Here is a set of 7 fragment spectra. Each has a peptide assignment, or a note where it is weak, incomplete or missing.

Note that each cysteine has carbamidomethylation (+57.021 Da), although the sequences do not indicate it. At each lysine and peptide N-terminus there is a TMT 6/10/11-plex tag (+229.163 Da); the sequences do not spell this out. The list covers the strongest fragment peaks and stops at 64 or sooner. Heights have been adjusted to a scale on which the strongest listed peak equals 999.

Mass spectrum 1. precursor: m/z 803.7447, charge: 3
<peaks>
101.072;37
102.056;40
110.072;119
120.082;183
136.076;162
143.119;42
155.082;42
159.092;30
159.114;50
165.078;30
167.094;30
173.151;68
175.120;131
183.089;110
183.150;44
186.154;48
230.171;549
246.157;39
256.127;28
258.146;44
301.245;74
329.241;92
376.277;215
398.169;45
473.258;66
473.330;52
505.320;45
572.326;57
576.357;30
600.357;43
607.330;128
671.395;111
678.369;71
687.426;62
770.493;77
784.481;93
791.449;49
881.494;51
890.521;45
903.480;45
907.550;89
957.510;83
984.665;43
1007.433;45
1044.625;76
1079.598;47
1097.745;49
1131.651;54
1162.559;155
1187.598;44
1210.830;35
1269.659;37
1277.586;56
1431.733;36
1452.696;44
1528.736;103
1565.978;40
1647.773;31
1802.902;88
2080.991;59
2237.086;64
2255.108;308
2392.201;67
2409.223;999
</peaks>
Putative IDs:
1. VYDALVLEDSGDASFAEK, carrying a sodium ion in place of a proton (+21.982 Da) at an undetermined site | highly likely
From protein: ATP synthase subunit beta (atpD, Q0K5M7)
Fragment matches:
<peaks>
101.072;37 "none"
102.056;40 "E immonium"
110.072;119 "none"
120.082;183 "F immonium"
136.076;162 "Y immonium"
143.119;42 "none"
155.082;42 "none"
159.092;30 "none"
159.114;50 "none"
165.078;30 "none"
167.094;30 "none"
173.151;68 "none"
175.120;131 "none"
183.089;110 "none"
183.150;44 "none"
186.154;48 "none"
230.171;549 "whole tag"
246.157;39 "none"
256.127;28 "none"
258.146;44 "none"
301.245;74 "a_1"
329.241;92 "b_1"
376.277;215 "y_1"
398.169;45 "none"
473.258;66 "none"
473.330;52 "none"
505.320;45 "y_2"
572.326;57 "none"
576.357;30 "y_3"
600.357;43 "none"
607.330;128 "b_3"
671.395;111 "none"
678.369;71 "b_4"
687.426;62 "none"
770.493;77 "none"
784.481;93 "none"
791.449;49 "b_5"
881.494;51 "y_6"
890.521;45 "b_6"
903.480;45 "none"
907.550;89 "none"
957.510;83 "none"
984.665;43 "none"
1007.433;45 "none"
1044.625;76 "none"
1079.598;47 "none"
1097.745;49 "none"
1131.651;54 "none"
1162.559;155 "none"
1187.598;44 "none"
1210.830;35 "none"
1269.659;37 "b_9"
1277.586;56 "y_10"
1431.733;36 "none"
1452.696;44 "none"
1528.736;103 "b_12"
1565.978;40 "none"
1647.773;31 "none"
1802.902;88 "y_15"
2080.991;59 "y_17"
2237.086;64 "none"
2255.108;308 "none"
2392.201;67 "none"
2409.223;999 "prec"
</peaks>

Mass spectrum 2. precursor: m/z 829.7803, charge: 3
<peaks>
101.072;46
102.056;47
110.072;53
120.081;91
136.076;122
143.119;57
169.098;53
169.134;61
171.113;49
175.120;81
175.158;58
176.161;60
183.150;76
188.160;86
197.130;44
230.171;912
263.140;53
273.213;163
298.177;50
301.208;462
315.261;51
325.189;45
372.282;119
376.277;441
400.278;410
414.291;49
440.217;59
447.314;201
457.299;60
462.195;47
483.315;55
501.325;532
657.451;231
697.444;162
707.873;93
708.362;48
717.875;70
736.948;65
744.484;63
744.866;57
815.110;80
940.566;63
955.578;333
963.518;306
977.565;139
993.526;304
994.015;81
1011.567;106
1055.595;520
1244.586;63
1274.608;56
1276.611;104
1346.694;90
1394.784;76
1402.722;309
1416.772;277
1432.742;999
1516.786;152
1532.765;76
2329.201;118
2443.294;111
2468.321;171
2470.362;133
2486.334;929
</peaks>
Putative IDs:
1. AVTPVTAADPLNDPNSPLAK + a potassium ion in place of a proton (+37.956 Da) (site open) | highly likely
From protein: Peptidoglycan-associated lipoprotein (opcL, Q0K7W6)
Fragment matches:
<peaks>
101.072;46 "none"
102.056;47 "none"
110.072;53 "none"
120.081;91 "none"
136.076;122 "none"
143.119;57 "none"
169.098;53 "none"
169.134;61 "PV-CO internal"
171.113;49 "none"
175.120;81 "none"
175.158;58 "none"
176.161;60 "none"
183.150;76 "none"
188.160;86 "none"
197.130;44 "PV internal"
230.171;912 "whole tag"
263.140;53 "none"
273.213;163 "a_1"
298.177;50 "VTP internal"
301.208;462 "b_1"
315.261;51 "none"
325.189;45 "PLN internal"
372.282;119 "a_2"
376.277;441 "y_1"
400.278;410 "b_2"
414.291;49 "none"
440.217;59 "DPLN internal"
447.314;201 "y_2"
457.299;60 "none"
462.195;47 "none"
483.315;55 "b_3-H2O"
501.325;532 "b_3"
657.451;231 "y_4"
697.444;162 "b_5"
707.873;93 "y_11-H2O++"
708.362;48 "y_11-NH3++"
717.875;70 "none"
736.948;65 "none"
744.484;63 "y_5"
744.866;57 "none"
815.110;80 "none"
940.566;63 "b_8"
955.578;333 "y_7"
963.518;306 "none"
977.565;139 "none"
993.526;304 "none"
994.015;81 "y_17++"
1011.567;106 "none"
1055.595;520 "b_9"
1244.586;63 "none"
1274.608;56 "none"
1276.611;104 "none"
1346.694;90 "none"
1394.784;76 "none"
1402.722;309 "none"
1416.772;277 "none"
1432.742;999 "y_11"
1516.786;152 "none"
1532.765;76 "b_13"
2329.201;118 "none"
2443.294;111 "none"
2468.321;171 "none"
2470.362;133 "none"
2486.334;929 "none"
</peaks>

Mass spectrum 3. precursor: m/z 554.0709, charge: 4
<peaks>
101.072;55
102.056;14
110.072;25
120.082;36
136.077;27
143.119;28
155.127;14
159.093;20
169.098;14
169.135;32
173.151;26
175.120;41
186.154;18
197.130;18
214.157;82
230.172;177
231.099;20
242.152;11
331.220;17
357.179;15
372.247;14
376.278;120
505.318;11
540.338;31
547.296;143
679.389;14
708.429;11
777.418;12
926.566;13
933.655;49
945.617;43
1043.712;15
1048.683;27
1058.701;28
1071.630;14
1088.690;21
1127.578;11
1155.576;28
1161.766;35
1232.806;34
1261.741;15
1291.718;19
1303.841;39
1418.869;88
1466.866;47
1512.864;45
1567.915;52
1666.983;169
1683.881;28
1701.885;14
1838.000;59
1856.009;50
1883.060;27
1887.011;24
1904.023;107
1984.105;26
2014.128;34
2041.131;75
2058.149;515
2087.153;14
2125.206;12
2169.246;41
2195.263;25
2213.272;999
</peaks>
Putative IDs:
1. TTDVTGSIELPKDK with a sodium ion in place of a proton (+21.982 Da) (unlocalised) | highly likely
From protein: Elongation factor Tu (tuf1, Q0K5Z9)
Fragment matches:
<peaks>
101.072;55 "none"
102.056;14 "none"
110.072;25 "none"
120.082;36 "none"
136.077;27 "none"
143.119;28 "none"
155.127;14 "none"
159.093;20 "none"
169.098;14 "none"
169.135;32 "none"
173.151;26 "none"
175.120;41 "none"
186.154;18 "none"
197.130;18 "none"
214.157;82 "none"
230.172;177 "whole tag"
231.099;20 "none"
242.152;11 "none"
331.220;17 "b_1"
357.179;15 "none"
372.247;14 "none"
376.278;120 "y_1"
505.318;11 "none"
540.338;31 "none"
547.296;143 "b_3"
679.389;14 "none"
708.429;11 "none"
777.418;12 "none"
926.566;13 "none"
933.655;49 "none"
945.617;43 "y_4"
1043.712;15 "none"
1048.683;27 "none"
1058.701;28 "y_5"
1071.630;14 "none"
1088.690;21 "none"
1127.578;11 "a_9"
1155.576;28 "b_9"
1161.766;35 "none"
1232.806;34 "none"
1261.741;15 "none"
1291.718;19 "none"
1303.841;39 "none"
1418.869;88 "none"
1466.866;47 "y_9"
1512.864;45 "none"
1567.915;52 "y_10"
1666.983;169 "y_11"
1683.881;28 "none"
1701.885;14 "none"
1838.000;59 "b_13"
1856.009;50 "none"
1883.060;27 "y_13"
1887.011;24 "none"
1904.023;107 "none"
1984.105;26 "none"
2014.128;34 "none"
2041.131;75 "none"
2058.149;515 "none"
2087.153;14 "none"
2125.206;12 "none"
2169.246;41 "none"
2195.263;25 "none"
2213.272;999 "prec"
</peaks>

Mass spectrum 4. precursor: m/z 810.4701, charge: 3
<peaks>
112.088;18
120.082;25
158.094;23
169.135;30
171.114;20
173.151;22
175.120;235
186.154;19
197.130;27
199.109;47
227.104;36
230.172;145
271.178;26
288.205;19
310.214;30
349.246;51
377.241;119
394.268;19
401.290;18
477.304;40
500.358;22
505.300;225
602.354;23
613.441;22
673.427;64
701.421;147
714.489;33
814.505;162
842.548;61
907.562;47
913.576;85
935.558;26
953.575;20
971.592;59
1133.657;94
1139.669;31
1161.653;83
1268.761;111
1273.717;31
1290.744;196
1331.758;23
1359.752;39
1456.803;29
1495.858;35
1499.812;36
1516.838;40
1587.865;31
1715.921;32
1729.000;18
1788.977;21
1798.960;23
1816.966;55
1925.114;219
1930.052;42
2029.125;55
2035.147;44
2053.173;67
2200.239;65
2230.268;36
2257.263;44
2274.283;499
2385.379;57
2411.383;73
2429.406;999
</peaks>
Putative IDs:
1. FQPVLVPEPTVEQTIVILR, carrying a sodium ion in place of a proton (+21.982 Da) at an undetermined site | highly likely
From protein: ATP-dependent Clp protease ATP-binding subunit (clpC2, Q0K1F3)
Fragment matches:
<peaks>
112.088;18 "R-NH3 immonium"
120.082;25 "F immonium"
158.094;23 "y_1-NH3"
169.135;30 "PV-CO internal"
171.114;20 "PT-CO internal"
173.151;22 "none"
175.120;235 "y_1"
186.154;19 "none"
197.130;27 "PV internal"
199.109;47 "PT internal"
227.104;36 "none"
230.172;145 "whole tag"
271.178;26 "y_2-NH3"
288.205;19 "y_2"
310.214;30 "PVL internal"
349.246;51 "a_1"
377.241;119 "b_1"
394.268;19 "none"
401.290;18 "y_3"
477.304;40 "a_2"
500.358;22 "y_4"
505.300;225 "b_2"
602.354;23 "b_3"
613.441;22 "y_5"
673.427;64 "a_4"
701.421;147 "b_4"
714.489;33 "y_6"
814.505;162 "b_5"
842.548;61 "y_7"
907.562;47 "none"
913.576;85 "b_6"
935.558;26 "none"
953.575;20 "y_8-H2O"
971.592;59 "y_8"
1133.657;94 "a_8"
1139.669;31 "none"
1161.653;83 "b_8"
1268.761;111 "y_11"
1273.717;31 "none"
1290.744;196 "none"
1331.758;23 "a_10"
1359.752;39 "b_10"
1456.803;29 "none"
1495.858;35 "none"
1499.812;36 "y_13-NH3"
1516.838;40 "y_13"
1587.865;31 "b_12"
1715.921;32 "b_13"
1729.000;18 "y_15"
1788.977;21 "a_14"
1798.960;23 "b_14-H2O"
1816.966;55 "b_14"
1925.114;219 "y_17"
1930.052;42 "b_15"
2029.125;55 "b_16"
2035.147;44 "y_18-H2O"
2053.173;67 "y_18"
2200.239;65 "none"
2230.268;36 "none"
2257.263;44 "none"
2274.283;499 "none"
2385.379;57 "none"
2411.383;73 "none"
2429.406;999 "prec"
</peaks>

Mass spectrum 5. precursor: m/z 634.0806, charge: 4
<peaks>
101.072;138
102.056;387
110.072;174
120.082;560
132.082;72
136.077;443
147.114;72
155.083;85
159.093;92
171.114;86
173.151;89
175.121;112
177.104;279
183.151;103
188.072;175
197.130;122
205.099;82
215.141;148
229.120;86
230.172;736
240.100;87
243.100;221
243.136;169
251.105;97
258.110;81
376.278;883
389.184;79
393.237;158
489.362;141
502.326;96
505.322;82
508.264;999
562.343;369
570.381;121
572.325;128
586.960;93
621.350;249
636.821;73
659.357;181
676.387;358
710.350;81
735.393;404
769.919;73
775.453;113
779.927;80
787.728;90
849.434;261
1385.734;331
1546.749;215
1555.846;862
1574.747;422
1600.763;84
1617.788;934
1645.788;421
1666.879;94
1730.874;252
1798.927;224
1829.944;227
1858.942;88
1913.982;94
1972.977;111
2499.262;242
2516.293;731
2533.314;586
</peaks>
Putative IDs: unidentified

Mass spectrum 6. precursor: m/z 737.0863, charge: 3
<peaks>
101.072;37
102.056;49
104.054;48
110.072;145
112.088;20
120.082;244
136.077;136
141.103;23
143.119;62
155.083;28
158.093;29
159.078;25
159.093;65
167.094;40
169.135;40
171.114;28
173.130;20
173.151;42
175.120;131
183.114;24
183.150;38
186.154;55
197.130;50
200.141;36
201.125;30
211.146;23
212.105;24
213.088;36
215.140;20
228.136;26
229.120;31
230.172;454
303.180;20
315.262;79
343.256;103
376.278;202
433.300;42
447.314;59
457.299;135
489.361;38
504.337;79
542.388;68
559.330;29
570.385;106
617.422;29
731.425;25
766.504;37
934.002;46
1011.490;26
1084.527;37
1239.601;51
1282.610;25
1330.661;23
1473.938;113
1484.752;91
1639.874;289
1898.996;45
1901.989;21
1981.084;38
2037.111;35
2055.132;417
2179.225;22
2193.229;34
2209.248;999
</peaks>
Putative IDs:
1. LNIPVIFVSGGPMEAGK with a sodium ion in place of a proton (+21.982 Da) (unlocalised) | highly likely
From protein: Dihydroxy-acid dehydratase (ilvD, Q0K4J3)
Fragment matches:
<peaks>
101.072;37 "none"
102.056;49 "none"
104.054;48 "M immonium"
110.072;145 "none"
112.088;20 "none"
120.082;244 "F immonium"
136.077;136 "none"
141.103;23 "none"
143.119;62 "none"
155.083;28 "none"
158.093;29 "none"
159.078;25 "none"
159.093;65 "none"
167.094;40 "none"
169.135;40 "none"
171.114;28 "none"
173.130;20 "none"
173.151;42 "none"
175.120;131 "none"
183.114;24 "none"
183.150;38 "none"
186.154;55 "none"
197.130;50 "none"
200.141;36 "none"
201.125;30 "none"
211.146;23 "none"
212.105;24 "GGP internal"
213.088;36 "none"
215.140;20 "none"
228.136;26 "none"
229.120;31 "none"
230.172;454 "whole tag"
303.180;20 "none"
315.262;79 "a_1"
343.256;103 "b_1"
376.278;202 "y_1"
433.300;42 "y_2"
447.314;59 "none"
457.299;135 "b_2"
489.361;38 "none"
504.337;79 "y_3"
542.388;68 "a_3"
559.330;29 "none"
570.385;106 "b_3"
617.422;29 "none"
731.425;25 "none"
766.504;37 "b_5"
934.002;46 "y_16++"
1011.490;26 "none"
1084.527;37 "y_9"
1239.601;51 "none"
1282.610;25 "none"
1330.661;23 "y_11"
1473.938;113 "none"
1484.752;91 "none"
1639.874;289 "y_14"
1898.996;45 "none"
1901.989;21 "none"
1981.084;38 "none"
2037.111;35 "none"
2055.132;417 "none"
2179.225;22 "none"
2193.229;34 "none"
2209.248;999 "prec"
</peaks>

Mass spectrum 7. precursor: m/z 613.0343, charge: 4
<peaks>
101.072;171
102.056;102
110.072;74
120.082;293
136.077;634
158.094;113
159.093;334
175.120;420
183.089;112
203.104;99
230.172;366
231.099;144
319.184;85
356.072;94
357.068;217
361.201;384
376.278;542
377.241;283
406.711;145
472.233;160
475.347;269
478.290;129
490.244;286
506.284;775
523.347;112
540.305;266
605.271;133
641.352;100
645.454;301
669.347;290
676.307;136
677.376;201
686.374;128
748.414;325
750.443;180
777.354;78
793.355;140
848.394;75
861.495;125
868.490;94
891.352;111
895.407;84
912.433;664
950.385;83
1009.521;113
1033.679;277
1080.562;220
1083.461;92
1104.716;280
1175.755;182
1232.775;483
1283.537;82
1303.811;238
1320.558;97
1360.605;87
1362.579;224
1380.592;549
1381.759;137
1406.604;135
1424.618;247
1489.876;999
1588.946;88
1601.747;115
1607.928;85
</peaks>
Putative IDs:
1. FEYQDIPAELQATADEWR with a calcium ion in place of two protons (+37.947 Da); the site is not settled | highly likely
From protein: Elongation factor G (fusA, Q0K611)
Fragment matches:
<peaks>
101.072;171 "Q immonium"
102.056;102 "E immonium"
110.072;74 "none"
120.082;293 "F immonium"
136.077;634 "Y immonium"
158.094;113 "y_1-NH3"
159.093;334 "W immonium"
175.120;420 "y_1"
183.089;112 "none"
203.104;99 "none"
230.172;366 "whole tag"
231.099;144 "none"
319.184;85 "none"
356.072;94 "none"
357.068;217 "none"
361.201;384 "y_2"
376.278;542 "none"
377.241;283 "b_1"
406.711;145 "none"
472.233;160 "y_3-H2O"
475.347;269 "none"
478.290;129 "a_2"
490.244;286 "y_3"
506.284;775 "b_2"
523.347;112 "none"
540.305;266 "none"
605.271;133 "y_4"
641.352;100 "a_3"
645.454;301 "none"
669.347;290 "b_3"
676.307;136 "y_5"
677.376;201 "none"
686.374;128 "none"
748.414;325 "none"
750.443;180 "none"
777.354;78 "y_6"
793.355;140 "none"
848.394;75 "y_7"
861.495;125 "none"
868.490;94 "none"
891.352;111 "none"
895.407;84 "b_5-NH3"
912.433;664 "b_5"
950.385;83 "none"
1009.521;113 "none"
1033.679;277 "none"
1080.562;220 "none"
1083.461;92 "none"
1104.716;280 "none"
1175.755;182 "none"
1232.775;483 "none"
1283.537;82 "none"
1303.811;238 "none"
1320.558;97 "none"
1360.605;87 "b_9"
1362.579;224 "none"
1380.592;549 "none"
1381.759;137 "none"
1406.604;135 "y_12-H2O"
1424.618;247 "y_12"
1489.876;999 "none"
1588.946;88 "none"
1601.747;115 "b_11"
1607.928;85 "none"
</peaks>

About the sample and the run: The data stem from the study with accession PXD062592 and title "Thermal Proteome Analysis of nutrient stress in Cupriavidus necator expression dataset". Source species: Cupriavidus necator H16. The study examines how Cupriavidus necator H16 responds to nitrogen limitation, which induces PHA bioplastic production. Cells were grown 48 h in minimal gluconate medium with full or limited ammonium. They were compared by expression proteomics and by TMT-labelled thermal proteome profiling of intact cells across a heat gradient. Digestion was done with trypsin. MS used: Q Exactive. The software merged each recognised isotope cluster into one peak at charge 1.